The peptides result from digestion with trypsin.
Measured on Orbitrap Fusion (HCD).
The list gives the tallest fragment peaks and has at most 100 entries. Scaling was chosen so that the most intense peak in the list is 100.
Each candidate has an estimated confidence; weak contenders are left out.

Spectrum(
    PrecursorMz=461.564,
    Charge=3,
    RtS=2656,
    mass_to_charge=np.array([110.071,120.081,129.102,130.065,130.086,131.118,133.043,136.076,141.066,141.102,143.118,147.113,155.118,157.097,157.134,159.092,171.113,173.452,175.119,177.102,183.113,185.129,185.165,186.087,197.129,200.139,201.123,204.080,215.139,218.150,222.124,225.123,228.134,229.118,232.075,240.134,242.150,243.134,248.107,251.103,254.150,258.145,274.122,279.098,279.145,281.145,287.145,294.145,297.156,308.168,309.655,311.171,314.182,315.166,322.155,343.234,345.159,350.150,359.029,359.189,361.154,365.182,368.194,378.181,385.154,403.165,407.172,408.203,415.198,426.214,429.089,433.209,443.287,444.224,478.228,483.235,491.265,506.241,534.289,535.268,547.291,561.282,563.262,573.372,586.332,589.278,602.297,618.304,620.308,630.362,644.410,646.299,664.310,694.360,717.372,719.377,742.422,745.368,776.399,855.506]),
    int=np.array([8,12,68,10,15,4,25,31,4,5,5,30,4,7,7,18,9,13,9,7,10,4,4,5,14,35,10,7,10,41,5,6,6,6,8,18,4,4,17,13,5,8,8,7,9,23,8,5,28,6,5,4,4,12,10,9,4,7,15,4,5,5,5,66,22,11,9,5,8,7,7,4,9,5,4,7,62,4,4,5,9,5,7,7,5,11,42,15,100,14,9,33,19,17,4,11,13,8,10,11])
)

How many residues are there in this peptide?
Its length is 11 residues.

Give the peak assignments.
147.113 = y1+ +K; 218.150 = y2+ +A; 378.181 = y3+ +C[Carbamidomethyl]; 491.265 = y4+ +L; 620.308 = y5+ +E; 719.377 = y6+ +V; 776.399 = y7+ +G; 258.145 = b2+ +EK; 444.224 = b3+ +W; 664.310 = b5+ +YG; 129.102 = y1-H2O+; 130.086 = y1-NH3+; 200.139 = y2-H2O+; 201.123 = y2-NH3+; 361.154 = y3-NH3+; 602.297 = y5-H2O+; 240.134 = b2-H2O+; 426.214 = b3-H2O+; 589.278 = b4-H2O+; 646.299 = b5-H2O+; 745.368 = b6-H2O+; 157.097 = int GV; 204.080 = int C[Carbamidomethyl]A-CO; 215.139 = int EL-CO; 225.123 = int EL-H2O; 229.118 = int VE; 232.075 = int C[Carbamidomethyl]A; 243.134 = int EL; 274.122 = int LC[Carbamidomethyl]; 322.155 = int WY-CO; 345.159 = int LC[Carbamidomethyl]A; 350.150 = int WY; 385.154 = int ELC[Carbamidomethyl]-H2O; 403.165 = int ELC[Carbamidomethyl]; 407.172 = int WYG; 506.241 = int WYGV; 535.268 = int KWYG; 133.043 = C(cam) immonium; 136.076 = Y immonium; 159.092 = W immonium

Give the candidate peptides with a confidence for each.
EKWYGVELC[Carbamidomethyl]AK (prob. 0.99)

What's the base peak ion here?
It is y5+ at m/z 620.308: the last 5 residues (ELCAK), charge 1+.

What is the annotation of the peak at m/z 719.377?
You are looking at y6+ at m/z 719.377, which corresponds to the last 6 residues (VELCAK), charge 1+.